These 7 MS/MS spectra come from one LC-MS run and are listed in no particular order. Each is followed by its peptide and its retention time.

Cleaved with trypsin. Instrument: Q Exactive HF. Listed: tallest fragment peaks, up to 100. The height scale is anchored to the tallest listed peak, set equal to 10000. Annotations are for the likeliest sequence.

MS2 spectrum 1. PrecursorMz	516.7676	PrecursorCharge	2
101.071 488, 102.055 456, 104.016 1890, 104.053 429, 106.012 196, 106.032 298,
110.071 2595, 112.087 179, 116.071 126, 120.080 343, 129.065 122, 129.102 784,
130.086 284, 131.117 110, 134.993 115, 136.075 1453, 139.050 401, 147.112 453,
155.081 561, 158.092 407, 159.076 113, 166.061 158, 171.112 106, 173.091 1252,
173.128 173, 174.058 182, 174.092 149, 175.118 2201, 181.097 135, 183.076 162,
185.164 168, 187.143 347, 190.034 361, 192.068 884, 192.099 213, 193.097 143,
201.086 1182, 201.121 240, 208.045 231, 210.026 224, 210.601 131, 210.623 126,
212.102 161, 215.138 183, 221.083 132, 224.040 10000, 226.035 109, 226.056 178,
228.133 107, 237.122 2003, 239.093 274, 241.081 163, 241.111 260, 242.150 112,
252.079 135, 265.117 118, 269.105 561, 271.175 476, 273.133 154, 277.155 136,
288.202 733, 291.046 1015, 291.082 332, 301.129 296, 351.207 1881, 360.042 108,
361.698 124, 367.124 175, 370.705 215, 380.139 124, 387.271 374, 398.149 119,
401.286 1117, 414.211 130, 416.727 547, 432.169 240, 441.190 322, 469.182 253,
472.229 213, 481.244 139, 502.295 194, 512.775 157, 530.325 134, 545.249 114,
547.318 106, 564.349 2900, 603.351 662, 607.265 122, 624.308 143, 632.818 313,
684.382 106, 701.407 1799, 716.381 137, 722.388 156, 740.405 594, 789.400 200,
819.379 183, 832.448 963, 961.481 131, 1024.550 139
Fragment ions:
175.118,y1+ +R
288.202,y2+ +L
401.286,y3+ +I
564.349,y4+ +Y
701.407,y5+ +H
351.207,y5++
832.448,y6+ +M
416.727,y6++
961.481,y7+ +E
481.244,y7++
201.086,b2+ +AE
469.182,b4+ +MH
158.092,y1-NH3+
271.175,y2-NH3+
547.318,y4-NH3+
684.382,y5-NH3+
183.076,b2-H2O+
173.091,a2+
441.190,a4+
380.139,EMH-H2O internal
398.149,EMH internal
414.211,HYI internal
432.169,MHY internal
545.249,MHYI internal
102.055,immonium E
104.053,immonium M
110.071,immonium H
112.087,immonium R-NH3
136.075,immonium Y
Proposed peptide: AEMHYILR (confidence 0.99)
Probable co-eluting peptide: TYQEGNLHTDVLR/3 at m/z 515.93, with b2+ 265.117, y3+ 387.271, y4+ 502.295, y6+ 740.405, y9+ 1024.550
RT (min): 27.7

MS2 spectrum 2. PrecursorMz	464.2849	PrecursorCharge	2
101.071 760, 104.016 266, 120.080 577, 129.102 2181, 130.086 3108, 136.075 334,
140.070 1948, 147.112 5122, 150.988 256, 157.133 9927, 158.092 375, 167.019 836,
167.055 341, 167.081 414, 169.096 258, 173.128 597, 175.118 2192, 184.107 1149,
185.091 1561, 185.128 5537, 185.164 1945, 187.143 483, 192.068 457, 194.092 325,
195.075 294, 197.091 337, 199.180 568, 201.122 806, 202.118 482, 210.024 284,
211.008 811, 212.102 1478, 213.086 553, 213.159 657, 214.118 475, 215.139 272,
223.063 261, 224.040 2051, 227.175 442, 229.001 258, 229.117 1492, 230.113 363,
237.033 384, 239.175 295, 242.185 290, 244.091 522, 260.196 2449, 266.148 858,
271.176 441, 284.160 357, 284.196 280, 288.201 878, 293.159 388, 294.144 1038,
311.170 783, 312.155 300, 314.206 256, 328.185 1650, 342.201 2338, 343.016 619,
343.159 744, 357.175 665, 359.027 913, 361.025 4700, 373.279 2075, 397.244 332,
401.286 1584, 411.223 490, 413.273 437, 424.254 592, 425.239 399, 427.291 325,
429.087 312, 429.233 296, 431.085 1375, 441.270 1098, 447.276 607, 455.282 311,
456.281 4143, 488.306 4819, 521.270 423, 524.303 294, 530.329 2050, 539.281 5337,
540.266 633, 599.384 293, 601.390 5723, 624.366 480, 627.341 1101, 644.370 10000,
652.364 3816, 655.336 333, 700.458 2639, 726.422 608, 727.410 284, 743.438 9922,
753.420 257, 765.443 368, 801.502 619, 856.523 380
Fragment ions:
175.118,y1+ +R
288.201,y2+ +L
401.286,y3+ +L
530.329,y4+ +E
644.370,y5+ +N
743.438,y6+ +V
856.523,y7+ +L
185.128,b2+ +AL
284.196,b3+ +V
158.092,y1-NH3+
271.176,y2-NH3+
627.341,y5-NH3+
157.133,a2+
455.282,precursor-H2O++
343.159,VNE internal
357.175,NEL internal
Proposed peptide: ALVNELLR (confidence 0.99)
RT (min): 41.8

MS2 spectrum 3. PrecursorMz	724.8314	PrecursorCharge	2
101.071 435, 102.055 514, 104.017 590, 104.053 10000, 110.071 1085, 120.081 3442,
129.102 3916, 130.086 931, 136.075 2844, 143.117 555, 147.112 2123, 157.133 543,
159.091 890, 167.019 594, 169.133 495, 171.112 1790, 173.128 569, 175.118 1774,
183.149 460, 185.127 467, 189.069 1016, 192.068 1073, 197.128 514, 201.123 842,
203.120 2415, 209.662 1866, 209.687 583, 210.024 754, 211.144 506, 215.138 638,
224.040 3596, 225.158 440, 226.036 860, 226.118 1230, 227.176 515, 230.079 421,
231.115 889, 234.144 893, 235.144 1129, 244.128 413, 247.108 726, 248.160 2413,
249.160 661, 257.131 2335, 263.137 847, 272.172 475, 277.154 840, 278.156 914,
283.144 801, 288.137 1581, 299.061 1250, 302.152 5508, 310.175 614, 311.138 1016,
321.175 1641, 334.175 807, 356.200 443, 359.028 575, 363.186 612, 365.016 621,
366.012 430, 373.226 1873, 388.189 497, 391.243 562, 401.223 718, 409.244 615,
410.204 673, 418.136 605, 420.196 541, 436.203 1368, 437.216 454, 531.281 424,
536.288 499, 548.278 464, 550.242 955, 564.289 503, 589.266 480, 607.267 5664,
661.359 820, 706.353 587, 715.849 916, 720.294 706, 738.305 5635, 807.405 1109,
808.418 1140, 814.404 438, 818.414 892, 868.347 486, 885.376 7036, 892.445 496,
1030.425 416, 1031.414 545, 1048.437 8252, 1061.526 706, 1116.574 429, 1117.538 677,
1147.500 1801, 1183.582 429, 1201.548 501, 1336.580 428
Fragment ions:
147.112,y1+ +K
234.144,y2+ +S
321.175,y3+ +S
436.203,y4+ +D
550.242,y5+ +N
607.267,y6+ +G
738.305,y7+ +M
885.376,y8+ +F
1048.437,y9+ +Y
1147.500,y10+ +V
171.112,b2+ +LG
302.152,b3+ +M
401.223,b4+ +V
564.289,b5+ +Y
129.102,y1-H2O+
130.086,y1-NH3+
720.294,y7-H2O+
868.347,y8-NH3+
1030.425,y9-H2O+
1031.414,y9-NH3+
143.117,a2+
373.226,a4+
536.288,a5+
189.069,GM internal
203.120,MV-CO internal
231.115,MV internal
235.144,VY-CO internal
263.137,VY internal
283.144,YF-CO internal
288.137,GMV internal
311.138,YF internal
410.204,VYF internal
418.136,MGND internal
104.053,immonium M
120.081,immonium F
136.075,immonium Y
Proposed peptide: LGMVYFMGNDSSK (confidence 0.99)
RT (min): 44.9

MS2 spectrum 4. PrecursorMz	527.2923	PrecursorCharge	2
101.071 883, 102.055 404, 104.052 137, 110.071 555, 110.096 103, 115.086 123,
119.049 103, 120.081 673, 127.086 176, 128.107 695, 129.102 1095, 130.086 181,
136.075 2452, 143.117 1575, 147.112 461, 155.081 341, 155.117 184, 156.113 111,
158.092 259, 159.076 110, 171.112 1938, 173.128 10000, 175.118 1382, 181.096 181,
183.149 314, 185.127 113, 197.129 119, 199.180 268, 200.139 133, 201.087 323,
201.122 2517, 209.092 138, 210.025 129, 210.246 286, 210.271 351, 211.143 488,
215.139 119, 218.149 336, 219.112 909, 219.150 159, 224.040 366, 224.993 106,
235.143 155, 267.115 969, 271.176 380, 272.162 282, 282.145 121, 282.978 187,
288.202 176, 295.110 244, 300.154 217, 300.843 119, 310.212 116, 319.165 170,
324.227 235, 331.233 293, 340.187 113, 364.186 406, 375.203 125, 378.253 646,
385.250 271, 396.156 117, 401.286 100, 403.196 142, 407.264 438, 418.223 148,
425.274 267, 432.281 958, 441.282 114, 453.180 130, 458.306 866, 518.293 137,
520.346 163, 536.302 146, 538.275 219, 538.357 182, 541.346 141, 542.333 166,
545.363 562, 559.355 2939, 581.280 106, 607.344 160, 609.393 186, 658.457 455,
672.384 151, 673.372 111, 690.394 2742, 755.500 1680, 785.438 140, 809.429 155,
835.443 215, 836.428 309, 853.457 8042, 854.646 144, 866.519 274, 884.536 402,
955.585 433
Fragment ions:
175.118,y1+ +R
288.202,y2+ +I
401.286,y3+ +L
458.306,y4+ +G
559.355,y5+ +T
690.394,y6+ +M
853.457,y7+ +Y
201.122,b2+ +TV
364.186,b3+ +Y
158.092,y1-NH3+
271.176,y2-NH3+
441.282,y4-NH3+
541.346,y5-H2O+
542.333,y5-NH3+
672.384,y6-H2O+
673.372,y6-NH3+
835.443,y7-H2O+
836.428,y7-NH3+
418.223,y7-H2O++
173.128,a2+
159.076,TG internal
267.115,YM-CO internal
272.162,TGL internal
295.110,YM internal
396.156,YMT internal
403.196,MTGL internal
453.180,YMTG internal
104.052,immonium M
136.075,immonium Y
Proposed peptide: TVYMTGLIR (confidence 0.99)
Probable co-eluting peptide: VAEPLITLAK/2 at m/z 527.83, with y1+ 147.112, b2+ 171.112, y2+ 218.149, b3+ 300.154, y3+ 331.233, y4+ 432.281, y5+ 545.363, y7+ 755.500, y8+ 884.536, y9+ 955.585
RT (min): 39.2

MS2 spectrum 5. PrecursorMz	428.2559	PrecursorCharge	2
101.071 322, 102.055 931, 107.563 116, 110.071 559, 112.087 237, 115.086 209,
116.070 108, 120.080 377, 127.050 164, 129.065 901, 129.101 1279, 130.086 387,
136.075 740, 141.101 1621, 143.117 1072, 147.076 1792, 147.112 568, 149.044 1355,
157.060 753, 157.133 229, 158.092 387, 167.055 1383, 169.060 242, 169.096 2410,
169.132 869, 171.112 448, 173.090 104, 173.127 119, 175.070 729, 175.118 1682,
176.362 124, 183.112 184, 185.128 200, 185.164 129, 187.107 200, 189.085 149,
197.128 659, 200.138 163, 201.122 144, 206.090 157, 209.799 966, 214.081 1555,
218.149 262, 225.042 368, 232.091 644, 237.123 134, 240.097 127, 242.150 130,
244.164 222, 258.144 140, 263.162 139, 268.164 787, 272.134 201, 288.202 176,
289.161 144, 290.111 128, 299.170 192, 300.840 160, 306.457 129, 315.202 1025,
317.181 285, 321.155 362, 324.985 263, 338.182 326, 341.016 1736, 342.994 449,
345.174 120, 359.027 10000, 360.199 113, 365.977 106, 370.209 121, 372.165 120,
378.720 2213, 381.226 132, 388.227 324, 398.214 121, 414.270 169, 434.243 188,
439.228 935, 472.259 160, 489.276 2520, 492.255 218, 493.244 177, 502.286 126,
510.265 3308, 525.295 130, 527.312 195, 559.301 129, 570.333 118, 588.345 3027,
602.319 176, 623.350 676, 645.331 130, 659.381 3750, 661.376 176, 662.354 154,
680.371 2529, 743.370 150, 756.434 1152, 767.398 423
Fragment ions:
175.118,y1+ +R
289.161,y2+ +N
388.227,y3+ +V
489.276,y4+ +T
588.345,y5+ +V
659.381,y6+ +A
756.434,y7+ +P
378.720,y7++
197.128,b2+ +VP
268.164,b3+ +A
158.092,y1-NH3+
272.134,y2-NH3+
570.333,y5-H2O+
370.209,y7-NH3++
169.132,a2+
112.087,immonium R-NH3
Proposed peptide: VPAVTVNR (confidence 0.99)
Probable co-eluting peptide: SSGLATYR/2 at m/z 427.72, with b2+ 175.070, b3+ 232.091, y2+ 338.182, b4+ 345.174, y3+ 439.228, y4+ 510.265, y5+ 623.350, y6+ 680.371, y7+ 767.398
RT (min): 21.9

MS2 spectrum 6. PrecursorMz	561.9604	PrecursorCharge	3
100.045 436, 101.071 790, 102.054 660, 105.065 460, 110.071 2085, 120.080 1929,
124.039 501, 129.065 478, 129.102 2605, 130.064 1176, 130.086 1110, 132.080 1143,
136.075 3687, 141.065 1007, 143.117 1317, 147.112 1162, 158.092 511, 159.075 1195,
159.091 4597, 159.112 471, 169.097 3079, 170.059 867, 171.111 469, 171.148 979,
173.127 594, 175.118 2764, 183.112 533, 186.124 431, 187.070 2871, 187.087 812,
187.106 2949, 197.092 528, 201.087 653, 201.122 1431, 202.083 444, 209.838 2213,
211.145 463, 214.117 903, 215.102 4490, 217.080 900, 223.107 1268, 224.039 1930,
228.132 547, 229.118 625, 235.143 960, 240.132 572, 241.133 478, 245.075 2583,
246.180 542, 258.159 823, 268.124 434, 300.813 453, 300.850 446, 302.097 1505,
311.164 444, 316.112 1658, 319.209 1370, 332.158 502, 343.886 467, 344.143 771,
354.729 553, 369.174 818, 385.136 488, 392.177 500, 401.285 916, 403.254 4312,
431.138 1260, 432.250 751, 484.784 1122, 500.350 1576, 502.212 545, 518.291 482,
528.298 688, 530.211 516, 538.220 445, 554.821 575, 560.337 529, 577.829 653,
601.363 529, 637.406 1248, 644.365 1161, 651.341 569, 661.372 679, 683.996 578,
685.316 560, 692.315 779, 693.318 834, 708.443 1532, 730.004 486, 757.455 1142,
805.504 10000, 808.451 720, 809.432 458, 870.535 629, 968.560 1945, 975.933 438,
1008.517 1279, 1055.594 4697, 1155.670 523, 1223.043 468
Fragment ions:
175.118,y1+ +R
401.285,y3+ +IL
500.350,y4+ +V
637.406,y5+ +H
319.209,y5++
708.443,y6+ +A
354.729,y6++
805.504,y7+ +P
403.254,y7++
968.560,y8+ +Y
484.784,y8++
1055.594,y9+ +S
528.298,y9++
577.829,y10++ +V
215.102,b2+ +VD
530.211,b5+ +ADE
158.092,y1-NH3+
197.092,b2-H2O+
268.124,b3-H2O+
187.106,a2+
502.212,a5+
302.097,DAD internal
316.112,ADE internal
332.158,YPA internal
344.143,DEV internal
431.138,DADE internal
102.054,immonium E
110.071,immonium H
136.075,immonium Y
Proposed peptide: VDADEVSYPAHVILR (confidence 0.99)
RT (min): 37.8

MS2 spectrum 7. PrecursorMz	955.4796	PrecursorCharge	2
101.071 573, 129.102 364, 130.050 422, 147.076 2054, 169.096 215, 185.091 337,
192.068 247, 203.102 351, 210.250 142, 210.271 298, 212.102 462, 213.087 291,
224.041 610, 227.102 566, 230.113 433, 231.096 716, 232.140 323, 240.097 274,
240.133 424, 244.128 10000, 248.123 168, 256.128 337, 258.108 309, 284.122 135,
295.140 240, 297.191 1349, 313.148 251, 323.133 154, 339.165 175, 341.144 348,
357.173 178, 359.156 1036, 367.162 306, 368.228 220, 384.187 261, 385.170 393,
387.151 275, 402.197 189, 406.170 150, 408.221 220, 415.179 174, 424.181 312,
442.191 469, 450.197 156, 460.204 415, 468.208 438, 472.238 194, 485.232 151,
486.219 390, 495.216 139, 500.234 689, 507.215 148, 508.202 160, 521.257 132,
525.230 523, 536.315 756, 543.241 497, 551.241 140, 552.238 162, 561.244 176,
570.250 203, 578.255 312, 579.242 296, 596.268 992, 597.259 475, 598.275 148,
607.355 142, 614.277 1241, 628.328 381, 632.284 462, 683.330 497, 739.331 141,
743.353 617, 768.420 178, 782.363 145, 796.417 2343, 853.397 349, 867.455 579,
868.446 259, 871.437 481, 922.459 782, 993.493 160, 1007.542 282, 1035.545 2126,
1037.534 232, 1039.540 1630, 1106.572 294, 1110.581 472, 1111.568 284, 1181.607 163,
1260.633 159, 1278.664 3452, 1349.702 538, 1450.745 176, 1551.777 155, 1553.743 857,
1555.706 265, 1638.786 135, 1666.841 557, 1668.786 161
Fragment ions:
147.076,y1+ +Q
244.128,y2+ +P
472.238,y4+ +DI
743.353,y7+ +PSS
871.437,y8+ +K
1039.540,y10+ +PA
1110.581,y11+ +A
1181.607,y12+ +A
1278.664,y13+ +P
1349.702,y14+ +A
1450.745,y15+ +T
1551.777,y16+ +T
231.096,b2+ +TE
359.156,b3+ +Q
460.204,b4+ +T
561.244,b5+ +T
632.284,b6+ +A
1553.743,b16+
1666.841,b17+ +I
130.050,y1-NH3+
227.102,y2-NH3+
213.087,b2-H2O+
341.144,b3-H2O+
442.191,b4-H2O+
543.241,b5-H2O+
614.277,b6-H2O+
782.363,b8-H2O+
853.397,b9-H2O+
203.102,a2+
169.096,AP internal
185.091,PS internal
212.102,QT-H2O internal
230.113,QT internal
240.097,EQ-H2O internal
240.133,APA internal
258.108,EQ internal
297.191,PAK internal
368.228,APAK internal
387.151,PSSD internal
402.197,QTTA internal
408.221,PAAPA internal
500.234,PSSDI internal
536.315,PAAPAK internal
101.071,immonium Q
Proposed peptide: TEQTTAPAAPAKPSSDIPQ (confidence 0.99)
RT (min): 25.4